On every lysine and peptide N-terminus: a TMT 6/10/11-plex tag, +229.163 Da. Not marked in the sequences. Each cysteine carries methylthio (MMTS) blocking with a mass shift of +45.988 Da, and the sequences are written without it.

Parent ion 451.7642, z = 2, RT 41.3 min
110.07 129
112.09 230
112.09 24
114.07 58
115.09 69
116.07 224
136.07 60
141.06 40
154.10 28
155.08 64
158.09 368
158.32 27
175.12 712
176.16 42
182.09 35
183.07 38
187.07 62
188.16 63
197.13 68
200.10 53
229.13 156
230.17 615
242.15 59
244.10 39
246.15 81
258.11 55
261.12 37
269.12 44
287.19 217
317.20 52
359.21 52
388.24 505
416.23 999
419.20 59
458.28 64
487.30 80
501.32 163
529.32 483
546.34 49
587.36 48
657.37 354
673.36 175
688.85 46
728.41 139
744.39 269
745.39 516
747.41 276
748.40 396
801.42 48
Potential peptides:
#1 GEVAAAR (98%)
Formula: C35[13C]4H68N11[15N]O12; Theoretical neutral mass: 901.5184 Da; Matched intensity: 53%; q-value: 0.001; Source protein: Uncharacterized protein (Gm9768, Q8C7P0); Protein positions: 179-185; Observed mass: 901.514 Da
Labelled peaks:
112.09,imm(R-NH3)
158.09,y1-NH3
175.12,y1
229.13,y2-NH3
230.17,tag ion
242.15,int. VAA
246.15,y2
287.19,b1
388.24,a2
416.23,b2
487.30,y5
657.37,b5
728.41,b6

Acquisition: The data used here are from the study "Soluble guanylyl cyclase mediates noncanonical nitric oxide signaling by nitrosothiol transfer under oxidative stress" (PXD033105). Organisms in this study: Mus musculus and Rattus norvegicus. Enzyme: trypsin. The mass spectrometer was Q Exactive HF.